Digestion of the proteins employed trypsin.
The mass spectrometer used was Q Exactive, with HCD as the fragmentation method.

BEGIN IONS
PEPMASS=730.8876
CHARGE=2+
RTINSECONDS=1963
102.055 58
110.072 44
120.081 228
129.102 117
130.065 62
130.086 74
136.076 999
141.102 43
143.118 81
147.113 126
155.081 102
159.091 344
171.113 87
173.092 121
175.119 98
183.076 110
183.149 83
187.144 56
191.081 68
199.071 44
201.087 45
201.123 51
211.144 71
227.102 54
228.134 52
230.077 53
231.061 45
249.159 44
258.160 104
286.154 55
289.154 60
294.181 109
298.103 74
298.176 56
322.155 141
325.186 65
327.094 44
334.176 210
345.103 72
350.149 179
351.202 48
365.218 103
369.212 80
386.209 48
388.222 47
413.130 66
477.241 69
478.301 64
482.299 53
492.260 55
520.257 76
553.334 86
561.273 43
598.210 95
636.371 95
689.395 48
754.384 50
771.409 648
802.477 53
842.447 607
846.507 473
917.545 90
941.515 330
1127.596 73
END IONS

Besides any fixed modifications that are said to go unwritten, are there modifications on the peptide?
No.

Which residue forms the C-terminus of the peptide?
Residue: arginine (R).

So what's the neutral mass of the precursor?
First m/z − 1.00728, then × 2: 1459.761 Da.

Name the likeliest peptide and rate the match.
{"GLYWVAPLNTNGR": "99%"}

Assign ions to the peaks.
m/z 136.076: imm. Y
m/z 143.118: a(2)
m/z 159.091: imm. W
m/z 171.113: b(2)
m/z 175.119: y(1)
m/z 183.149: internal PL-CO
m/z 211.144: internal PL
m/z 228.134: internal LN
m/z 258.160: internal WV-CO
m/z 286.154: internal WV
m/z 322.155: internal YW-CO
m/z 325.186: internal PLN
m/z 334.176: b(3)
m/z 350.149: internal YW
m/z 386.209: y(7)(2+)
m/z 492.260: a(4)
m/z 520.257: b(4)
m/z 561.273: y(5)
m/z 754.384: y(7)-NH3
m/z 771.409: y(7)
m/z 842.447: y(8)
m/z 941.515: y(9)
m/z 1127.596: y(10)